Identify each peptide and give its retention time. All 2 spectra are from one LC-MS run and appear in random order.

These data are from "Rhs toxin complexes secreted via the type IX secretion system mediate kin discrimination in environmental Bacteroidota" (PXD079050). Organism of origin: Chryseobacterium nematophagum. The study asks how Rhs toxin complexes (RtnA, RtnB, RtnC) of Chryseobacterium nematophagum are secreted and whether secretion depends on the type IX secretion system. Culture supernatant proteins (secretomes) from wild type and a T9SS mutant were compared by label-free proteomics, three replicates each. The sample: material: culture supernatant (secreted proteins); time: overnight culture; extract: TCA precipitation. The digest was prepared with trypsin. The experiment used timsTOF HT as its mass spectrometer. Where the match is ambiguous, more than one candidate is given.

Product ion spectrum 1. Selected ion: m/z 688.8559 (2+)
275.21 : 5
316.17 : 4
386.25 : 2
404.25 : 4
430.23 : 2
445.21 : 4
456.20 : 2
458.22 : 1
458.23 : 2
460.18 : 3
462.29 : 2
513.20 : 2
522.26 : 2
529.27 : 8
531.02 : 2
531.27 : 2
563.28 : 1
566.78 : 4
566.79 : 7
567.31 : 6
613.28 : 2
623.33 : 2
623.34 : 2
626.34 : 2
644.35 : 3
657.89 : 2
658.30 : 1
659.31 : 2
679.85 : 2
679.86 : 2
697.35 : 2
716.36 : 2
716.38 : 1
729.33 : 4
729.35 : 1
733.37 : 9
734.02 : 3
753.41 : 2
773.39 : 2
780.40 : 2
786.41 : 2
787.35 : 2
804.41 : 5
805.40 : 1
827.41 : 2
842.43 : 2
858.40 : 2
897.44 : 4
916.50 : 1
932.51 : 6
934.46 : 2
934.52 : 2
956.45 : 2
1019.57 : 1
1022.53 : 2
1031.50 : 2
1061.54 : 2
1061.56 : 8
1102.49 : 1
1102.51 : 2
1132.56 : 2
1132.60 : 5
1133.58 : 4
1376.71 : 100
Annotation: 275.21: y2; 404.25: y3; 733.37: y6; 804.41: y7; 932.51: y8; 1061.54: y9; 531.27: y9^2+; 1132.60: y10; 566.79: y10^2+; 623.34: y11^2+; 316.17: b3; 445.21: b4; 644.35: b6; 773.39: b7; 1102.51: b10; 716.36: y6-NH3; 786.41: y7-H2O; 522.26: y9-H2O^2+; 626.34: b6-H2O; 827.41: b8-NH3; 956.45: b9-NH3; 679.86: precursor-H2O^2+; 1376.71: precursor; 458.23: internal EKAE
Leading candidate: MLAEKAEAEQ[Deamidated]KK
Certainty: 0.98
tR = 18.1 min

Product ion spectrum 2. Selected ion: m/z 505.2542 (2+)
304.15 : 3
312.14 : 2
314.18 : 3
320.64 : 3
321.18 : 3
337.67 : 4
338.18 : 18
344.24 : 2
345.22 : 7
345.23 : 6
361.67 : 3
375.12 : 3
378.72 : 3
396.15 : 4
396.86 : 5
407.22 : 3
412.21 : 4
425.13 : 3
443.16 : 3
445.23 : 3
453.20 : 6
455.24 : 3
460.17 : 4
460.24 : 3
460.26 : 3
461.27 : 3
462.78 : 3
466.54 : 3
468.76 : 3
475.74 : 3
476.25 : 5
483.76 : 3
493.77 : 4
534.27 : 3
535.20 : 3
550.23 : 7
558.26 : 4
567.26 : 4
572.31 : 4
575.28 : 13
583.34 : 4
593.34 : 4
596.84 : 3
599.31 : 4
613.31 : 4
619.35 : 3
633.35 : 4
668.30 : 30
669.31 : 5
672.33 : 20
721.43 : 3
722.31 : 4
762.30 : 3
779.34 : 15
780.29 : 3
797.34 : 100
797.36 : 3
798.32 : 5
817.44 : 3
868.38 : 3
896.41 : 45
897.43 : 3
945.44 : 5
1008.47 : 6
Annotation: 338.18: y2; 567.26: y4; 668.30: y5; 797.34: y6; 896.41: y7; 672.33: b6; 550.23: y4-NH3; 779.34: y6-H2O; 460.17: internal ETND
Leading candidate: IVETNDYR
Certainty: 0.99
tR = 20.9 min